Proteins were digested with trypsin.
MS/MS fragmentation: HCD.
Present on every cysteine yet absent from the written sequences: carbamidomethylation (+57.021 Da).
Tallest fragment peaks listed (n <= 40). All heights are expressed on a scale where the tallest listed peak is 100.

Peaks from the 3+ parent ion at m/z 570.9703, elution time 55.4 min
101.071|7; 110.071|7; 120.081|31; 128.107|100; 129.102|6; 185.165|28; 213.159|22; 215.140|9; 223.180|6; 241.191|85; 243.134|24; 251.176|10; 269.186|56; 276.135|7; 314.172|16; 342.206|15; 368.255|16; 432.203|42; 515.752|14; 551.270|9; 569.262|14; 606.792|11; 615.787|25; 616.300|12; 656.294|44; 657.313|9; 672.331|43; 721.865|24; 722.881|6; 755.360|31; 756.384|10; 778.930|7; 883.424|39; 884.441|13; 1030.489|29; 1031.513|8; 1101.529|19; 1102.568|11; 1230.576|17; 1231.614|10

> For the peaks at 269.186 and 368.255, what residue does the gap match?
For a gap of 99.069, the match is valine (V), with residue mass 99.068.

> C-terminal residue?
Arginine, symbol R.

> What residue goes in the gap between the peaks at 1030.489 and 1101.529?
They sit 71.040 apart, and that matches alanine (A) (residue mass 71.037).

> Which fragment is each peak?
432.203 y3, 569.262 y4, 656.294 y5, 755.360 y6, 883.424 y7, 1030.489 y8, 515.752 y8++, 1101.529 y9, 551.270 y9++, 1230.576 y10, 615.787 y10++, 672.331 y11++, 721.865 y12++, 269.186 b2, 368.255 b3, 251.176 b2-H2O, 128.107 a1, 241.191 a2, 185.165 internal LV-CO, 213.159 internal LV, 215.140 internal LE-CO, 243.134 internal LE, 276.135 internal FQ, 314.172 internal LEA, 342.206 internal VLE, 101.071 Q immonium, 110.071 H immonium, 120.081 F immonium

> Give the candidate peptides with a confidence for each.
1. [Acetyl]-LLVLEAFQVSHPCR [high]